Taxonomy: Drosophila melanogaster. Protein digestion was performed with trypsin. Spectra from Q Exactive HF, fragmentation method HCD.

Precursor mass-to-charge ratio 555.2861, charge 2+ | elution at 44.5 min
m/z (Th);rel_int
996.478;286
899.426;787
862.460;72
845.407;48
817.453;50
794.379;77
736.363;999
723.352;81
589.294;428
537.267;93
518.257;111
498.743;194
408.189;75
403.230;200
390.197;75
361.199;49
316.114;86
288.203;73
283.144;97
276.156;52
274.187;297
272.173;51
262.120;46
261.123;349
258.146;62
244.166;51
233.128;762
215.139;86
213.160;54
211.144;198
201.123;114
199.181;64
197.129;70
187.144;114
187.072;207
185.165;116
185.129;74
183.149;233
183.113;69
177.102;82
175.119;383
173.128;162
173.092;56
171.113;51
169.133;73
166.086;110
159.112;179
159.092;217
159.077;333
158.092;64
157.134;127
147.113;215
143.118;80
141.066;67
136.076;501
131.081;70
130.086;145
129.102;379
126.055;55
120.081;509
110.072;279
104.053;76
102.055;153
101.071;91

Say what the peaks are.
m/z 175.119: y1 +R
m/z 274.187: y2 +V
m/z 403.230: y3 +E
m/z 518.257: y4 +D
m/z 589.294: y5 +A
m/z 736.363: y6 +F
m/z 899.426: y7 +Y
m/z 996.478: y8 +P
m/z 498.743: y8 2+
m/z 211.144: b2 +IP
m/z 158.092: y1-NH3
m/z 183.149: a2
m/z 159.077: int. AD-CO
m/z 187.072: int. AD
m/z 233.128: int. PY-CO
m/z 261.123: int. PY
m/z 316.114: int. ADE
m/z 408.189: int. PYF
m/z 102.055: immonium E
m/z 120.081: immonium F
m/z 136.076: immonium Y

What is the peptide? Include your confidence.
IPYFADEVR
Posterior probability: 0.99

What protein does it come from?
Female-specific protein transformer (tra, P11596), residues 44 to 52.